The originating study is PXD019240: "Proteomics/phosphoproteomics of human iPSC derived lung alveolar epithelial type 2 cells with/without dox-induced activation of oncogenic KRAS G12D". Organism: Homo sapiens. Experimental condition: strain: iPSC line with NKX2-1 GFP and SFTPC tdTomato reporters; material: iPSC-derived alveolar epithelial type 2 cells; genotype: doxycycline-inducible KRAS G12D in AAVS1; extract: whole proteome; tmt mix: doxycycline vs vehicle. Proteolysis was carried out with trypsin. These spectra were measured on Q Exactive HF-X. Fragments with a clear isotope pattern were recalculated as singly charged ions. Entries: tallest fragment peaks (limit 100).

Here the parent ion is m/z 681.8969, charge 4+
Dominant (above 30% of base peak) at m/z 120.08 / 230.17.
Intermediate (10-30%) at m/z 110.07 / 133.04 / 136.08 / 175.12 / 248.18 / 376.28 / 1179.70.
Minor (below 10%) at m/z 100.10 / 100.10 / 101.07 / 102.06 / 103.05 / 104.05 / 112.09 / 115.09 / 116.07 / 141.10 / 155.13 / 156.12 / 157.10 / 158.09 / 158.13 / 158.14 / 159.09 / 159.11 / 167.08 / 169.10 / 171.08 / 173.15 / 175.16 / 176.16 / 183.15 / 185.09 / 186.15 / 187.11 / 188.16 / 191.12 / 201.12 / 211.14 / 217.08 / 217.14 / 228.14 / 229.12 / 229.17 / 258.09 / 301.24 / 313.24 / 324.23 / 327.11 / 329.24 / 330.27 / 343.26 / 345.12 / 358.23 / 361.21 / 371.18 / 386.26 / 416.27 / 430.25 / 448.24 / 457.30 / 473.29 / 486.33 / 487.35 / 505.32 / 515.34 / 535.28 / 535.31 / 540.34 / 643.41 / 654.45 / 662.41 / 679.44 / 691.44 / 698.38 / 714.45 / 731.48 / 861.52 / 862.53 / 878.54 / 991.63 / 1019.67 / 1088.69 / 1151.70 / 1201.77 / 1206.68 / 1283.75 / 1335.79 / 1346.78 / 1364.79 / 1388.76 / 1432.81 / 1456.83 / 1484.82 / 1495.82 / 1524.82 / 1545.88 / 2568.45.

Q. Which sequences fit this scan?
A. (+229.16)-VSVFK(+229.16)C(+57.02)PSC(+57.02)PLLFAQK(+229.16)R, 99%

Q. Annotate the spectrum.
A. Q immonium = 101.07, R-NH3 immonium = 112.09, F immonium = 120.08, C(cam) immonium = 133.04, y1-NH3 = 158.09, y1 = 175.12, cleaved tag = 230.17, a1 = 301.24, internal-PLL = 324.23, internal-C(+57.02)PS-H2O = 327.11, b1 = 329.24, internal-C(+57.02)PS = 345.12, internal-C(+57.02)PL = 371.18, b2 = 416.27, a3 = 487.35, b3 = 515.34, y3-NH3 = 643.41, b4 = 662.41, internal-SVFK(+229.16) = 691.44, y4-NH3 = 714.45, y4 = 731.48, y5-NH3 = 861.52, y5 = 878.54, y6 = 991.63, b5 = 1019.67, a6 = 1151.70, b6 = 1179.70, y8 = 1201.77, y11 = 1545.88

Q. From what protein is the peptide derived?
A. Zinc finger protein 687 (ZNF687, Q8N1G0), residues 855 to 871.

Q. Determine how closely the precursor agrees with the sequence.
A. The theoretical value, m/z 681.8970, yields a relative error of -0.1 ppm.